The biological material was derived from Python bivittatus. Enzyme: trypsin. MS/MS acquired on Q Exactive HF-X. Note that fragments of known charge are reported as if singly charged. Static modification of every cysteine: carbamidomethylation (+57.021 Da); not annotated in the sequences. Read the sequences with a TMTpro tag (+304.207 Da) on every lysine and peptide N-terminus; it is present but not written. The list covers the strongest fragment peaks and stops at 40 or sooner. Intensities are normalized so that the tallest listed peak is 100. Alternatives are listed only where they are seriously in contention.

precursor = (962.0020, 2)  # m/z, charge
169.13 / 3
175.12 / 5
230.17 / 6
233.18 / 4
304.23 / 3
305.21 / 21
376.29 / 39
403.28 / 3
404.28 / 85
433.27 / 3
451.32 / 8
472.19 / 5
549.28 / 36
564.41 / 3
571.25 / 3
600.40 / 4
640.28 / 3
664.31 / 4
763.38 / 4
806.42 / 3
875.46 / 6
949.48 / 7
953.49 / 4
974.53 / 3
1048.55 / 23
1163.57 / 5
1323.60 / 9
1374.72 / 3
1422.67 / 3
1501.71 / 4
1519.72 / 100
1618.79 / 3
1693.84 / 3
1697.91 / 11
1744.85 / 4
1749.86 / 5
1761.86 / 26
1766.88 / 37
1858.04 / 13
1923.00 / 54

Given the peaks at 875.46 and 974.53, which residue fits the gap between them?
Observed 99.07, residue mass 99.07, matched to valine (V).

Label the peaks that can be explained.
mz,ion
175.12,y1
305.21,tag ion
376.29,a1
404.28,b1
472.19,internal-PVCD
549.28,y4
571.25,internal-PVCDV
600.40,b3
664.31,y5
763.38,y6
875.46,b5
949.48,y8
953.49,precursor-NH3++
974.53,b6
1048.55,y9
1163.57,y10
1323.60,y11
1374.72,b10
1422.67,y12
1501.71,y13-H2O
1519.72,y13
1923.00,precursor

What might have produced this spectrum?
1. VPVCDVSVVDLTCR (confidence 0.99)

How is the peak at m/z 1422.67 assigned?
m/z 1422.67 is assigned as y12, that is, the last 12 residues (VCDVSVVDLTCR), charge 1+.

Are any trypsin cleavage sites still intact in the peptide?
None.

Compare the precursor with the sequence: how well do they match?
Calc. m/z 962.0036, error -1.6 ppm.